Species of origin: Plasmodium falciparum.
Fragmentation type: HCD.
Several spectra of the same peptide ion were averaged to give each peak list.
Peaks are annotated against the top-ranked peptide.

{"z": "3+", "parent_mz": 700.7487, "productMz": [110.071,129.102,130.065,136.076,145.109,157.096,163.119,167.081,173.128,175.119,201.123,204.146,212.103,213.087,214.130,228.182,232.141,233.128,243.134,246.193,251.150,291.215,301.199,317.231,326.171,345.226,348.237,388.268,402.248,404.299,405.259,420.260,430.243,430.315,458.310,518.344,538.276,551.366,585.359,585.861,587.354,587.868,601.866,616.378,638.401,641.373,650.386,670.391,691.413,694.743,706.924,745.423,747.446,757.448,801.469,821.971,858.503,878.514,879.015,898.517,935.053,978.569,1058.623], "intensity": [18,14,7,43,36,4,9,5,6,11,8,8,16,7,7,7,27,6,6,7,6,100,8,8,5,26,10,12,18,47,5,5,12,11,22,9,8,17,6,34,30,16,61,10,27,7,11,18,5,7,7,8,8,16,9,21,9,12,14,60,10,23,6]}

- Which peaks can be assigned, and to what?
  291.22: y1
404.30: y2
551.37: y3
638.40: y4
898.52: y6
585.86: y7++
706.92: y9++
757.45: y10++
821.97: y11++
878.51: y12++
935.05: y13++
232.14: b1
345.23: b2
458.31: b3
587.35: b4
601.87: b8++
670.39: b5-H2O
204.15: a1
317.23: a2
430.32: a3
694.74: p-H2O+++
243.13: int(IE)
402.25: int(EK(itraq4))
616.38: int(TIEK(itraq4))
136.08: imm. Y
145.11: intact tag
879.02: y12++ M+1

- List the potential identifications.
  1. (itraq4)-SIIETIEK(itraq4)PYSFIK(itraq4) [99%]

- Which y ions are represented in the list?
  y1, y2, y3, y4, y6, y7, y9, y10, y11, y12 and y13.

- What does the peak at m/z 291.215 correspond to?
  The peak at m/z 291.215 is assigned to y1, which represents the last residue (K), charge 1+.